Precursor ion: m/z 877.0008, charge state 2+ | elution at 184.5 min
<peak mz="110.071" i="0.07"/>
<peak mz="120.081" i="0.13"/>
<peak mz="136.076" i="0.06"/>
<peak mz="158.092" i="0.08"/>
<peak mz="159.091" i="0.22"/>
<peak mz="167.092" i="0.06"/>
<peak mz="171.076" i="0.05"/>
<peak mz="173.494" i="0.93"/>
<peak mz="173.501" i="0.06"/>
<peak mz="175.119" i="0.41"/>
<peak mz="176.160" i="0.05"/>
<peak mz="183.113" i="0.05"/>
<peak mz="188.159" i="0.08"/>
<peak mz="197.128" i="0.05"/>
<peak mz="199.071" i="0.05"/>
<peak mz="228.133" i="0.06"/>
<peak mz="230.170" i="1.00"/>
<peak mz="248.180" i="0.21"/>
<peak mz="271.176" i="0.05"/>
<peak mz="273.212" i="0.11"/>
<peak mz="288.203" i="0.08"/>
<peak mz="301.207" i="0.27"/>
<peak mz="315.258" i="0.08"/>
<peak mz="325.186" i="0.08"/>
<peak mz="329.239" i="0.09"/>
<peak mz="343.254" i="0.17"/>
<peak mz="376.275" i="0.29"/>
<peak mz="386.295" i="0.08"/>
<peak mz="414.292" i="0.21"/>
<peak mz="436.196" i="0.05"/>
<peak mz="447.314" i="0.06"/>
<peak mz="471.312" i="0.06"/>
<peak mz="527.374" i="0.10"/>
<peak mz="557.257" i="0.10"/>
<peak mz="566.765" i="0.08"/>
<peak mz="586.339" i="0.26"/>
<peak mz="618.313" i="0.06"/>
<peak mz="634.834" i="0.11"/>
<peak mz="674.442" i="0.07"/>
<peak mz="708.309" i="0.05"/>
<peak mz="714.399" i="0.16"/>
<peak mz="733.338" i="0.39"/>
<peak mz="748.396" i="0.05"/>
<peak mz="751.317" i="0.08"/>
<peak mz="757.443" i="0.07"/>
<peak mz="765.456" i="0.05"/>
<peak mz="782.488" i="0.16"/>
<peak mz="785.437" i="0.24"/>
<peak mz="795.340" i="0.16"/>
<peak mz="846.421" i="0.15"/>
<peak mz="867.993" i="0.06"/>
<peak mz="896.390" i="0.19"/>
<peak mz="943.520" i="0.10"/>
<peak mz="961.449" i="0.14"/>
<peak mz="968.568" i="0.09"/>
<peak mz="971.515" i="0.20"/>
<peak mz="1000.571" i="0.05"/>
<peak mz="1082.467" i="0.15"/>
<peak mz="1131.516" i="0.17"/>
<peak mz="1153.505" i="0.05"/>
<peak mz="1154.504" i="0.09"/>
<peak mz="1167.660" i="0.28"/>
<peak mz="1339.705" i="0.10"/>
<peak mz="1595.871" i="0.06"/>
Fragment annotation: 175.119 -> y1, 288.203 -> y2, 782.488 -> y7, 968.568 -> y8, 1167.660 -> y11, 1339.705 -> y13, 301.207 -> b1, 414.292 -> b2, 471.312 -> b3, 586.339 -> b4, 714.399 -> b6, 785.437 -> b7, 971.515 -> b8, 158.092 -> y1-NH3, 271.176 -> y2-NH3, 765.456 -> y7-NH3, 273.212 -> a1, 386.295 -> a2, 757.443 -> a7, 943.520 -> a8, 867.993 -> p-H2O^2, 325.186 -> internal PVQ, 159.091 -> immonium W, 230.170 -> tag ion
Rank 1: [TMT6plex]-ALGDGAAWPVQGLIR, 0.99
Molecular formula: C77[13C]4H130N21[15N]O21; Mass error: -0.9 ppm; Share of listed intensity explained: 47%; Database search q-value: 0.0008; Measured neutral mass: 1751.987 Da; Order not fixed by the main ion series: G5-A6, P9-L13

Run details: Material from Sus scrofa domesticus was analysed. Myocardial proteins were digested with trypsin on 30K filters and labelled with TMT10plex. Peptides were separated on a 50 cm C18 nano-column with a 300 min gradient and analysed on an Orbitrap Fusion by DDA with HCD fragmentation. Recorded for this sample: strain: Large White; material: myocardial tissue. The proteins had been digested by trypsin. MS instrument: Orbitrap Fusion | fragmentation: HCD.